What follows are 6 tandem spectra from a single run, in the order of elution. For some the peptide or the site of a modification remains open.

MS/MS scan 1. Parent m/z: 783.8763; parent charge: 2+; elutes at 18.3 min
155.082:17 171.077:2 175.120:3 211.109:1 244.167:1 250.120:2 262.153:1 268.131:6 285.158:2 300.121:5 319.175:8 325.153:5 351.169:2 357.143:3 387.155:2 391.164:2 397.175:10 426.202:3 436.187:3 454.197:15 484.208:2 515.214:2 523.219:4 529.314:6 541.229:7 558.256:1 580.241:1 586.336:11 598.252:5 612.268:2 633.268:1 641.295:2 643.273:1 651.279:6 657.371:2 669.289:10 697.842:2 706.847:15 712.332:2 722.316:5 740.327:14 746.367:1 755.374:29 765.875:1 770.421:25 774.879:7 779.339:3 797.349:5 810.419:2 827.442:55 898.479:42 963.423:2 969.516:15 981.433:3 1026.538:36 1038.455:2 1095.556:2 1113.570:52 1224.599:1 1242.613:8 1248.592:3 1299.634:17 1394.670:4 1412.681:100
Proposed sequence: no reliable match

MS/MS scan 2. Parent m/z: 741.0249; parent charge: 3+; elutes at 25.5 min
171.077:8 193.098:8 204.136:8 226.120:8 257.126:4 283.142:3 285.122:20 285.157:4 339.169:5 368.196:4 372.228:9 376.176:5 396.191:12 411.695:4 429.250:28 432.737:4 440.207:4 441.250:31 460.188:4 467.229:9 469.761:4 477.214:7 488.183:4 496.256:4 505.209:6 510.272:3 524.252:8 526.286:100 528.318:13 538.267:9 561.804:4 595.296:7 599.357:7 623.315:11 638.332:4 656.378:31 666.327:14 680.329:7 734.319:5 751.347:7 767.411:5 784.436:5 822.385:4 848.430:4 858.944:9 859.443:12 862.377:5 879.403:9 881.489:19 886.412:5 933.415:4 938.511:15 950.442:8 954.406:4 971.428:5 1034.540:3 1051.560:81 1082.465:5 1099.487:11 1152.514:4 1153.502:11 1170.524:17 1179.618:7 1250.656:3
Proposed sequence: no peptide assigned

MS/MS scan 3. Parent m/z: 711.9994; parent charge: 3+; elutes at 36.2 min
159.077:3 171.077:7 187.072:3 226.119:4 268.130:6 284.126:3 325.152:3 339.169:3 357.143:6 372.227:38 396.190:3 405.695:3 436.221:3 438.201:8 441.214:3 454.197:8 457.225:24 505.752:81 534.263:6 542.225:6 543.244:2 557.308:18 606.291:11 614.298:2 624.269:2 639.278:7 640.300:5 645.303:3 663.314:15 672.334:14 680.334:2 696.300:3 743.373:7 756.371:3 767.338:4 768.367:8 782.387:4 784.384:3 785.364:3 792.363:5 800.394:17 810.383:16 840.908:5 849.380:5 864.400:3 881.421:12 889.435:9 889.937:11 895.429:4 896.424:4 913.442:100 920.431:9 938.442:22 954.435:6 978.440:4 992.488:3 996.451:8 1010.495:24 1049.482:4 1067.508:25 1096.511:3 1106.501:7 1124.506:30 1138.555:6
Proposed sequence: unassigned

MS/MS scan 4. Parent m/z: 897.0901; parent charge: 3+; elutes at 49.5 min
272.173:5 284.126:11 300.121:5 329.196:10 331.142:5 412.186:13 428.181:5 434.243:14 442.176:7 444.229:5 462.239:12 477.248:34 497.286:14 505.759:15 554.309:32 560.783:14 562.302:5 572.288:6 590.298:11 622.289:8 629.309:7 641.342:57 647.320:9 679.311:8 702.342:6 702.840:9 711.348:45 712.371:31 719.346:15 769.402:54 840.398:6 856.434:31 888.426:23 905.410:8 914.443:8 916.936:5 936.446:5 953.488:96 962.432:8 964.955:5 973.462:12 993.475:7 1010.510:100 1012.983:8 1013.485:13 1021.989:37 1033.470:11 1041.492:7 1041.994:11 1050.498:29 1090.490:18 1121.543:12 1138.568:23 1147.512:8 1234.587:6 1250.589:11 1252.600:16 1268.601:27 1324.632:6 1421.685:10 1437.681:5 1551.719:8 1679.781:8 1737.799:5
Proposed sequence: unassigned

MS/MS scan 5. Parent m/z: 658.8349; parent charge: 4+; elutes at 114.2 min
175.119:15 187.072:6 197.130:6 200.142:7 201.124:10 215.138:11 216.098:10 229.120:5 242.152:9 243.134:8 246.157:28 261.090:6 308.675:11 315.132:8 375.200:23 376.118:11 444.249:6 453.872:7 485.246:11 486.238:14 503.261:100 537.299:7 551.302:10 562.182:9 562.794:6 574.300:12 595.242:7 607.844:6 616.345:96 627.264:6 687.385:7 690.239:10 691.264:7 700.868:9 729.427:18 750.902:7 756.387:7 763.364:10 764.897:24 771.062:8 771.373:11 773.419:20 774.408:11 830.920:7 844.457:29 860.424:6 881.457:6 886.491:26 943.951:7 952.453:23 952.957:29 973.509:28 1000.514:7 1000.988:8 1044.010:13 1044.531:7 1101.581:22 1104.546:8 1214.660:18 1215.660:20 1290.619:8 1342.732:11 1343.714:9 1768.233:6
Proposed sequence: no confident match

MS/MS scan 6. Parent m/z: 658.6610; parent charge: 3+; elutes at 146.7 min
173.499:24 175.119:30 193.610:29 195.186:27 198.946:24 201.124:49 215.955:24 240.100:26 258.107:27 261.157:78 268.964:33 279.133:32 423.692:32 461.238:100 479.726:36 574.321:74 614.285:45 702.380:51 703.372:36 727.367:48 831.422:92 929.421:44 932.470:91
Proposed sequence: unassigned

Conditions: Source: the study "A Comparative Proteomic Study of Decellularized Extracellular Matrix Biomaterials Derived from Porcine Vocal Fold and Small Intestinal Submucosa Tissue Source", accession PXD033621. Sample species: Sus scrofa. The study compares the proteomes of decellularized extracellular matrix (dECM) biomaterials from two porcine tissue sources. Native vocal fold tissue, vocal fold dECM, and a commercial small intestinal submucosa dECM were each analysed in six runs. Sample details: material: vocal fold; treatment: decellularized. Digestion was done with trypsin. The mass spectrometer used for acquisition was Orbitrap Fusion.